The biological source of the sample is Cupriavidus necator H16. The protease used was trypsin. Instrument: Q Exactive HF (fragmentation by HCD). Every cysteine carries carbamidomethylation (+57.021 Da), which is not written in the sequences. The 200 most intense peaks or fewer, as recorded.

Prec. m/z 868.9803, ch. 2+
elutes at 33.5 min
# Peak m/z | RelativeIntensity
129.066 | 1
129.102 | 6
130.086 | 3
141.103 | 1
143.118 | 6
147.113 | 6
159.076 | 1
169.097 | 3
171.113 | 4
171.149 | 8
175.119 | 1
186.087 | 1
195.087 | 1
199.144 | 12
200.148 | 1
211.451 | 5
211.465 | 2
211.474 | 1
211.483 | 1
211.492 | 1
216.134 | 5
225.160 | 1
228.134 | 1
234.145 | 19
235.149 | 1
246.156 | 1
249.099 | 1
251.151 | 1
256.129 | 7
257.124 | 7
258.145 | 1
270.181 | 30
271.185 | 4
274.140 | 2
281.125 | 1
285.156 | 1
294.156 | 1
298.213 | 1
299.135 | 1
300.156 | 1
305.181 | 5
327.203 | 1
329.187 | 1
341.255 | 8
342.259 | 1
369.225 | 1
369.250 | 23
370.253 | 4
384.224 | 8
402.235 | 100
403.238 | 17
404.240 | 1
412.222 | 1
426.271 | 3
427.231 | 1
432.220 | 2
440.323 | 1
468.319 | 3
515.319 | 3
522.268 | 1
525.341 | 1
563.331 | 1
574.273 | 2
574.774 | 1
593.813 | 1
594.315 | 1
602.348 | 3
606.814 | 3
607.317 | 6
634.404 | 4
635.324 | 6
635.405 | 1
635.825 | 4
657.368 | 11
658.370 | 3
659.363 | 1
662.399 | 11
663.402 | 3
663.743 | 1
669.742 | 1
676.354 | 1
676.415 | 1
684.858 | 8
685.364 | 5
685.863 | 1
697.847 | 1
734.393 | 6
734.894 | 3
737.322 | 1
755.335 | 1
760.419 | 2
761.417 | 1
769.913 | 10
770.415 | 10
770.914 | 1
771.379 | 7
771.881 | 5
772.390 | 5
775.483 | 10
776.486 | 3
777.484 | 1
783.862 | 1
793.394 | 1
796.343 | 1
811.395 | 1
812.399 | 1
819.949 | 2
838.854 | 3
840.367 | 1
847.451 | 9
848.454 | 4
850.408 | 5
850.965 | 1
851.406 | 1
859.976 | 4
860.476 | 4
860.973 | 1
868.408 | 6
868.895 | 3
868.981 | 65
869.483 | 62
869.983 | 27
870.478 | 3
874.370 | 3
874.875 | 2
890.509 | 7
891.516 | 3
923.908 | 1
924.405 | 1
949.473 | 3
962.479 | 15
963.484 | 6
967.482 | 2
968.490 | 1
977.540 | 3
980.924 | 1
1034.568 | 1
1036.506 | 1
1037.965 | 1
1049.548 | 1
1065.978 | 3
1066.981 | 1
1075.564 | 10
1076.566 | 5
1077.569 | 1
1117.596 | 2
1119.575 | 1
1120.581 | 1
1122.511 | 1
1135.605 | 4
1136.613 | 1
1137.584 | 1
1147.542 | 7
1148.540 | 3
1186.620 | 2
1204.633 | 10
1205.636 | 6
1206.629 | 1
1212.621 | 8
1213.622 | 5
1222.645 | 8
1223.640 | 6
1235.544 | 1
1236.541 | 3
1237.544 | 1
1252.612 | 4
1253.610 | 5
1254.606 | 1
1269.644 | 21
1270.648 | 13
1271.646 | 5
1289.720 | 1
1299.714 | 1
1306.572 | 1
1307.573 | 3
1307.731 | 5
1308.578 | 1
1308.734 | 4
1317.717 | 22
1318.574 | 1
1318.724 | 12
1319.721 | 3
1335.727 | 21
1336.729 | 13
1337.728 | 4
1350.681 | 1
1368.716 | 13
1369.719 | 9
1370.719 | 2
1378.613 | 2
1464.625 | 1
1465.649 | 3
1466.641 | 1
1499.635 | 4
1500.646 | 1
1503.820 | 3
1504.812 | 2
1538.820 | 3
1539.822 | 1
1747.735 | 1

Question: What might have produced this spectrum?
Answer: {"VVAVVGHLN(deam)SGTSIPASK": "firm, 99%"}

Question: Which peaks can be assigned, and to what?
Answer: 129.102 y_1-H2O; 130.086 y_1-NH3; 141.103 int. PA-CO; 143.118 int. VA-CO; 147.113 y_1; 159.076 int. GT; 169.097 int. PA; 171.113 int. VA; 171.149 a_2; 195.087 int. GH; 199.144 b_2; 200.148 b_2 13C; 216.134 y_2-H2O; 234.145 y_2; 235.149 y_2 13C; 251.151 int. HL; 256.129 int. PAS; 270.181 b_3; 271.185 b_3 13C; 294.156 int. VGH; 305.181 y_3; 327.203 int. AVVG; 341.255 a_4; 342.259 a_4 13C; 369.250 b_4; 370.253 b_4 13C; 384.224 y_4-H2O; 402.235 y_4; 403.238 y_4 13C; 404.240 y_4 13C2; 440.323 a_5; 468.319 b_5; 515.319 y_5; 525.341 b_6; 602.348 y_6; 606.814 y_12 2+; 634.404 a_7; 635.324 y_13 2+; 635.405 a_7 13C; 635.825 y_13 2+ 13C; 659.363 b_14-H2O 2+; 662.399 b_7; 663.402 b_7 13C; 684.858 y_14 2+; 685.364 y_14 2+ 13C; 685.863 y_14 2+ 13C2; 734.393 y_15 2+; 734.894 y_15 2+ 13C; 760.419 y_8; 761.417 y_8 13C; 769.913 y_16 2+; 770.415 y_16 2+ 13C; 770.914 y_16 2+ 13C2; 775.483 b_8; 776.486 b_8 13C; 777.484 b_8 13C2; 847.451 y_9; 848.454 y_9 13C; 859.976 precursor-H2O 2+; 860.476 precursor-H2O 2+ 13C; 860.973 precursor-H2O 2+ 13C2; 868.981 precursor 2+; 869.483 precursor 2+ 13C; 869.983 precursor 2+ 13C2; 870.478 precursor 2+ 13C3; 890.509 b_9; 891.516 b_9 13C; 962.479 y_10; 963.484 y_10 13C; 977.540 b_10; 1034.568 b_11; 1075.564 y_11; 1076.566 y_11 13C; 1077.569 y_11 13C2; 1117.596 b_12-H2O; 1135.605 b_12; 1136.613 b_12 13C; 1204.633 b_13-H2O; 1205.636 b_13-H2O 13C; 1212.621 y_12; 1213.622 y_12 13C; 1222.645 b_13; 1223.640 b_13 13C; 1252.612 y_13-NH3; 1253.610 y_13-NH3 13C; 1254.606 y_13-NH3 13C2; 1269.644 y_13; 1270.648 y_13 13C; 1271.646 y_13 13C2; 1307.731 a_14; 1308.734 a_14 13C; 1317.717 b_14-H2O; 1318.724 b_14-H2O 13C; 1319.721 b_14-H2O 13C2; 1335.727 b_14; 1336.729 b_14 13C; 1337.728 b_14 13C2; 1368.716 y_14; 1369.719 y_14 13C; 1370.719 y_14 13C2; 1503.820 b_16; 1504.812 b_16 13C; 1538.820 y_16; 1539.822 y_16 13C

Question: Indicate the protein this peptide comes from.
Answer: ABC-type transporter, periplasmic component: HAAT family (livK2, Q0K7B6), residues 120 to 137.

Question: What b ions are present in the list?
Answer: b2, b3, b4, b5, b6, b7, b8, b9, b10, b11, b12, b13, b14 and b16.

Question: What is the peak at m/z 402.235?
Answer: The peak at m/z 402.235 comes from y_4, that is, the last 4 residues (PASK), charge 1+.